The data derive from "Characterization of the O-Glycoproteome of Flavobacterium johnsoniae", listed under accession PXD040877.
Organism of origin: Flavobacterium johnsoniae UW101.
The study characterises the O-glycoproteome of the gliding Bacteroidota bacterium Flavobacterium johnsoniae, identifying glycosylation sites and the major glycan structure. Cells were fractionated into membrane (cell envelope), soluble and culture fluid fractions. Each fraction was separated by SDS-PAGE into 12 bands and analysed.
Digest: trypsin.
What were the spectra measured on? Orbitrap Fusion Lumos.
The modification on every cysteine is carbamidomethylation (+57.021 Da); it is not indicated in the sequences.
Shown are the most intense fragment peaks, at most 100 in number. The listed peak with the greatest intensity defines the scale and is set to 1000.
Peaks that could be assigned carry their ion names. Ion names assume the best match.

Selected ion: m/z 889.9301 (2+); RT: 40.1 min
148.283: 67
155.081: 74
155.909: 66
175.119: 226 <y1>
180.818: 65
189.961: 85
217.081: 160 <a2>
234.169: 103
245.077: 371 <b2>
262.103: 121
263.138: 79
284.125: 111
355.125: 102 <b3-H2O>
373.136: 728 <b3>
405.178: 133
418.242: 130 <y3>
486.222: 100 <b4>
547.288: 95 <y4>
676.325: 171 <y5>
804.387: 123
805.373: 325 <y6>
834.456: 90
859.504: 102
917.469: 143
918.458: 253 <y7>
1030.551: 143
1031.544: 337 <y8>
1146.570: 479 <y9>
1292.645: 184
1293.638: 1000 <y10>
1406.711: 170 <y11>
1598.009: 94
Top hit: DEQIFDLIQ[+0.9840]EEKDR
How sure: fairly high, 95%
Lower-ranked matches: none in contention
Formula: C76H119N19O30 | From protein: Serine hydroxymethyltransferase (glyA, A5FEF4) | Protein positions: 4-17 | Taxon: Flavobacterium johnsoniae